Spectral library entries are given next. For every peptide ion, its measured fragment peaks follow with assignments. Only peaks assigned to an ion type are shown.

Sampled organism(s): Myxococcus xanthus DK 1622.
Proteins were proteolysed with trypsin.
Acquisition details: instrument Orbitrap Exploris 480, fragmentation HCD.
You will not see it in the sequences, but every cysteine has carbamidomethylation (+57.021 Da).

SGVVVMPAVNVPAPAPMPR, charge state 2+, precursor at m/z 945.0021
268.169 | 3 <internal PAV>
272.175 | 3 <y2>
315.204 | 7 <a4>
325.187 | 6 <b4-H2O>
343.198 | 31 <b4>
414.273 | 7 <a5>
424.261 | 4 <b5-H2O>
442.267 | 30 <b5>
481.279 | 6 <internal PAVNV>
500.272 | 3 <y4>
545.312 | 5 <a6>
555.305 | 4 <b6-H2O>
573.310 | 9 <b6>
658.862 | 8 <y13^2+>
668.358 | 5 <y6>
836.444 | 29 <y8>
935.518 | 4 <y9>
936.499 | 5 <precursor-NH3^2+>
1049.556 | 11 <y10>
1053.597 | 2 <b11>
1316.716 | 100 <y13>
1447.759 | 28 <y14>
1546.821 | 10 <y15>
1547.831 | 11 <y15 M+1>
Confidence in the match: probable

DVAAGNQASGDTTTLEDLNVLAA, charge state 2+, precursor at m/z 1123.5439
274.176 | 30 <y3>
286.139 | 90 <b3>
300.129 | 16 <internal GNQ>
314.147 | 15 <internal NQA>
327.205 | 39 <internal LNV>
343.162 | 31 <internal DLN>
357.177 | 57 <b4>
358.162 | 44 <internal LED>
398.241 | 14 <internal NVLA>
414.204 | 29 <b5>
459.208 | 23 <internal TLED>
472.206 | 39 <internal EDLN>
511.218 | 18 <b6-NH3>
528.242 | 25 <b6>
639.279 | 34 <b7-NH3>
656.298 | 98 <b7>
710.312 | 39 <b8-NH3>
727.334 | 100 <b8>
797.340 | 18 <b9-NH3>
814.365 | 57 <b9>
853.385 | 16 <b10-H2O>
871.403 | 36 <b10>
986.425 | 30 <b11>
1087.467 | 33 <b12>
1188.510 | 38 <b13>
1271.557 | 31 <b14-H2O>
1289.539 | 39 <b14>
1384.649 | 29 <b15-H2O>
1402.660 | 37 <b15>
1531.688 | 20 <b16>
1646.725 | 49 <b17>
1759.809 | 15 <b18>
1972.902 | 14 <b20>
Confidence in the match: confident